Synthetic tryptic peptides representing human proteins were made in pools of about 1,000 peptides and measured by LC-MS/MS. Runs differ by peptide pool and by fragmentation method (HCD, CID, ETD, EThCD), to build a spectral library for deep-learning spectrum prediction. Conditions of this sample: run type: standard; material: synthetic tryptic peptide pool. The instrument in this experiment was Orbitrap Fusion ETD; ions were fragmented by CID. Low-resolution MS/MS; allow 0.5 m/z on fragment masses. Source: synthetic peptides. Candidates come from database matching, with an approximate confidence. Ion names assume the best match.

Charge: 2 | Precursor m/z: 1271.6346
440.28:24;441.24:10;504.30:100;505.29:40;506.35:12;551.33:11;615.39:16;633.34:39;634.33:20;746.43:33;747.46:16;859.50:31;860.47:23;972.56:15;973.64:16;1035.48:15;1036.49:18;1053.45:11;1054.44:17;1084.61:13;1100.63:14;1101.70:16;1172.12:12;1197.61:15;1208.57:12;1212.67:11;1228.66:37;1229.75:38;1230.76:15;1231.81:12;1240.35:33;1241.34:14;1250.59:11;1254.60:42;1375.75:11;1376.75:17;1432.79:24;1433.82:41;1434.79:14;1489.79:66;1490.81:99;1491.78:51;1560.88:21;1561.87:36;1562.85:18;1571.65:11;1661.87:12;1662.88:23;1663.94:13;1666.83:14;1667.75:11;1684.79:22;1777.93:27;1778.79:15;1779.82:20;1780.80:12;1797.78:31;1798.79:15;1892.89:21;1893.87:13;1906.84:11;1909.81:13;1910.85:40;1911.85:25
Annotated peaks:
y4 504.30
y4 iso1 505.29
y5-H2O 615.39
y5 633.34
y5 iso1 634.33
y6 746.43
y6 iso1 747.46
y7 859.50
y8 972.56
b9-H2O 1035.48
b9 1053.45
y9 1100.63
y10 1228.66
y11 1375.75
y12 1432.79
y13 1489.79
y14 1560.88
y15 1661.87
b15-NH3 1666.83
b15-NH3 iso1 1667.75
b16-NH3 1779.82
b16-NH3 iso1 1780.80
b17-NH3 1892.89
b17-NH3 iso1 1893.87
b17 1909.81
Best candidate: LSYC[Carbamidomethyl]LEDTAGGFQQLLLEPM[Oxidation]LK - 0.99
Modifications: carbamidomethylation on C4 and oxidation on M20; Formula: C113H180N26O36S2; Theoretical neutral mass: 2541.2495 Da; Mass error: +2.0 ppm; Bonds covered: 12 of 21; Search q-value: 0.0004; Residues whose order the peaks leave open: L1-D7, P19-K22